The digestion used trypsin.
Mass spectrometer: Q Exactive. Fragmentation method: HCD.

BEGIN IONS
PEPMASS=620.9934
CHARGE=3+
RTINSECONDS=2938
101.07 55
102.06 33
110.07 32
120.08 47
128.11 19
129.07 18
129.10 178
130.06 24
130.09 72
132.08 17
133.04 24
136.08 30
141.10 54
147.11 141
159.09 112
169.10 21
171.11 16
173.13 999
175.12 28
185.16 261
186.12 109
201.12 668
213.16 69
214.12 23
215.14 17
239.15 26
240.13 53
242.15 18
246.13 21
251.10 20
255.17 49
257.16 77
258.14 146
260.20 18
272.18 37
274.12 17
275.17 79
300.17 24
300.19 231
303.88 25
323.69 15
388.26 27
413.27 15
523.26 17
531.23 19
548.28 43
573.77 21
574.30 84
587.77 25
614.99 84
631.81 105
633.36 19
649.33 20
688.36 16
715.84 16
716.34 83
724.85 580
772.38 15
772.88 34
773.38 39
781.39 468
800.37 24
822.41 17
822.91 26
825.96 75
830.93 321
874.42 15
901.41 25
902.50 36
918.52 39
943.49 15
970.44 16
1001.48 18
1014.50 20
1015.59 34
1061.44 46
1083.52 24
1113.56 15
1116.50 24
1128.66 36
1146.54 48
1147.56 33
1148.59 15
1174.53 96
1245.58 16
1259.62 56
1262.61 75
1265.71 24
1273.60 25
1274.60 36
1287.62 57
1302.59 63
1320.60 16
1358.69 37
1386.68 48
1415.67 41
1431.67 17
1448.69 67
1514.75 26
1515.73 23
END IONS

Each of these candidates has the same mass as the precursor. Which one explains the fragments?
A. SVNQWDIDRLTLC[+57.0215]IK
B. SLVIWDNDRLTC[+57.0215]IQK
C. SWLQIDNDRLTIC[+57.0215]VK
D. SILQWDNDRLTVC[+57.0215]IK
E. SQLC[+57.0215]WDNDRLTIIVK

Option B.

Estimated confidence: 99%
Assignments:
173.13 a2
201.12 b2
724.85 y11++
781.39 y12++
830.93 y13++
185.16 int(LV-CO)
300.19 b3
129.10 y1-H2O
258.14 y2-NH3
147.11 y1
159.09 W immonium
631.81 y10++
574.30 y9++
614.99 precursor-H2O+++
716.34 y11-NH3++
275.17 y2
257.16 y2-H2O
1262.61 y10
130.09 y1-NH3
213.16 int(LV)
1448.69 y11
101.07 Q immonium
548.28 y4
773.38 y12-NH3++ isotope
918.52 y7
272.18 int(IW-CO)
772.88 y12-NH3++
388.26 y3
822.91 y13-NH3++ isotope
133.04 C(cam) immonium
300.17 int(IW)
246.13 int(C[+57.0215]I-CO)
649.33 y5
242.15 int(IQ)
1431.67 y11-NH3
822.41 y13-NH3++
215.14 int(LT)
274.12 int(C[+57.0215]I)
715.84 y11-H2O++
1245.58 y10-NH3
772.38 y12-H2O++
413.27 b4